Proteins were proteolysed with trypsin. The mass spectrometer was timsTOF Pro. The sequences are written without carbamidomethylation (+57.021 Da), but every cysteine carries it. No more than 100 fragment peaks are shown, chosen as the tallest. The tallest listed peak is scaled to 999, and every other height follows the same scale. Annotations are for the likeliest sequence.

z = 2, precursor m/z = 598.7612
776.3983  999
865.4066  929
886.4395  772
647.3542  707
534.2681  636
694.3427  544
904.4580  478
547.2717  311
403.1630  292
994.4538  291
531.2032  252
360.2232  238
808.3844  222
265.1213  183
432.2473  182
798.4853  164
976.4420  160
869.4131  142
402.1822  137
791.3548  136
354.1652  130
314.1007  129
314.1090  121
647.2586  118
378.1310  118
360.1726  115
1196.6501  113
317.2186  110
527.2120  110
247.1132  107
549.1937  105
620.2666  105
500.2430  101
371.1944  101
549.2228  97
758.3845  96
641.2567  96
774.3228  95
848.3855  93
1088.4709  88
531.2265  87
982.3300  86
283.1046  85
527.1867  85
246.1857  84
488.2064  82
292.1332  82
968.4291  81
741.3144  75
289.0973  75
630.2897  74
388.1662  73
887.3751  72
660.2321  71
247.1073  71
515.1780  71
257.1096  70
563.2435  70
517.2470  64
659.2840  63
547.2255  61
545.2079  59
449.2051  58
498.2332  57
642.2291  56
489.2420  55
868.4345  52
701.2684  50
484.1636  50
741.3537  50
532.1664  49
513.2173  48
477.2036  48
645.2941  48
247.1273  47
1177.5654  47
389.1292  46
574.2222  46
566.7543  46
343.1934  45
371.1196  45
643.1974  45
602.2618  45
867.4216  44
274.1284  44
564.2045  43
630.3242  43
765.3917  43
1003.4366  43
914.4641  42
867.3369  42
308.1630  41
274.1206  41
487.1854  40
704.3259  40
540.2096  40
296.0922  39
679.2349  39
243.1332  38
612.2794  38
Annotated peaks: y3 +VAK (317.2186) | y4 +D (432.2473) | y5 +D (547.2717) | y6 +F (694.3427) | y7 +N (808.3844) | y8 +G (865.4066) | y9 +E (994.4538) | b4 (389.1292) | y7-NH3 (791.3548) | y8-NH3 (848.3855) | y9-H2O (976.4420) | b3-H2O (314.1007) | b4-H2O (371.1196) | int FDD (378.1310)
Proposed peptide: DSEGNFDDVAK (99%)
Elemental formula: C49H73N13O22 | Monoisotopic mass: 1195.4993 Da | Mass error: +7.1 ppm | Backbone bonds with an ion: 7 of 10 | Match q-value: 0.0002 | Observed mass: 1195.508 Da | Order not fixed by the main ion series: D1-S2, V9-K11